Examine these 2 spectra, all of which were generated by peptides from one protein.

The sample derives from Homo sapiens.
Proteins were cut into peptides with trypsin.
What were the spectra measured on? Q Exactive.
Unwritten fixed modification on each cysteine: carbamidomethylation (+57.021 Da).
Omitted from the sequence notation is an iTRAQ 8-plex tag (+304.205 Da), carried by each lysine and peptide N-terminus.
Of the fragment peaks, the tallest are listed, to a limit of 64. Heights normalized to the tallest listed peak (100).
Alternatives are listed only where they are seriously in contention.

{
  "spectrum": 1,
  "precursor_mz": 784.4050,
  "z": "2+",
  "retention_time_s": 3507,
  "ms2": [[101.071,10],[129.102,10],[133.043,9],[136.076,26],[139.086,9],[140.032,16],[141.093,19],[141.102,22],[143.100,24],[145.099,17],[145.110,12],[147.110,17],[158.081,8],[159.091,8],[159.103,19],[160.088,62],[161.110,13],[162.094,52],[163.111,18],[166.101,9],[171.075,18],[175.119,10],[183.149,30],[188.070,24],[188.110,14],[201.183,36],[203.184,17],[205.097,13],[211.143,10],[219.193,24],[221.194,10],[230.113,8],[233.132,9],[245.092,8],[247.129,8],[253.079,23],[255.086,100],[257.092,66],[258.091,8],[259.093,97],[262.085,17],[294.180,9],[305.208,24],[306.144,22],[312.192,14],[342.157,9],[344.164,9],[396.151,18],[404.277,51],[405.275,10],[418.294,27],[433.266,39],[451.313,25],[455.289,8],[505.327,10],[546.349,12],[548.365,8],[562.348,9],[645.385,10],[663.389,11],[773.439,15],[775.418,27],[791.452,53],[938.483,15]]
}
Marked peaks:
101.071: imm. Q
133.043: imm. C(cam)
159.091: imm. W
205.097: y1
306.144: y2
404.277: b1
505.327: b2
562.348: b3
645.385: b4-H2O
663.389: b4
773.439: b5-H2O
791.452: b5
Likeliest peptide: VTGTQPITCTW
Conf.: secure
Also possible: none close

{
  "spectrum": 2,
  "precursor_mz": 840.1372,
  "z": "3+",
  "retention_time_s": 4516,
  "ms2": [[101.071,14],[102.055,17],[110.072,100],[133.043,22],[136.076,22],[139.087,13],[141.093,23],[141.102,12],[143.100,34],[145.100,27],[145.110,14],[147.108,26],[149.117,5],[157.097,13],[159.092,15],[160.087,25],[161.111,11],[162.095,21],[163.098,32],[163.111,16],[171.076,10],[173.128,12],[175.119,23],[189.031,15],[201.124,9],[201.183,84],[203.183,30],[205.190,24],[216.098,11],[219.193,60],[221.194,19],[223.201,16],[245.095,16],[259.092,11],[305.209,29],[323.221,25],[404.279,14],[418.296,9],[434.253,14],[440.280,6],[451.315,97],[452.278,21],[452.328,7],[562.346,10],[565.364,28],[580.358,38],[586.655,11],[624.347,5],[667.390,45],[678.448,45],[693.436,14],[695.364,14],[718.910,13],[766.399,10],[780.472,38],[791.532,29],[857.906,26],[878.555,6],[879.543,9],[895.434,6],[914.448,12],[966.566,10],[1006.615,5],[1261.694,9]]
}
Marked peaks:
101.071: imm. Q
102.055: imm. E
133.043: imm. C(cam)
305.209: whole tag
440.280: y5²⁺
451.315: y1
452.278: b1
562.346: y2-H2O
565.364: b2
580.358: y2
678.448: b3
693.436: y3
780.472: y4
791.532: b4
878.555: b5
879.543: y5
966.566: y6
1006.615: b6
1261.694: b9-H2O
Likeliest peptide: FIILSQEGSLCSVSIEK
Conf.: secure
Also possible: none close

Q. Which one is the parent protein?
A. Myosin light chain kinase, smooth muscle (MYLK, Q15746).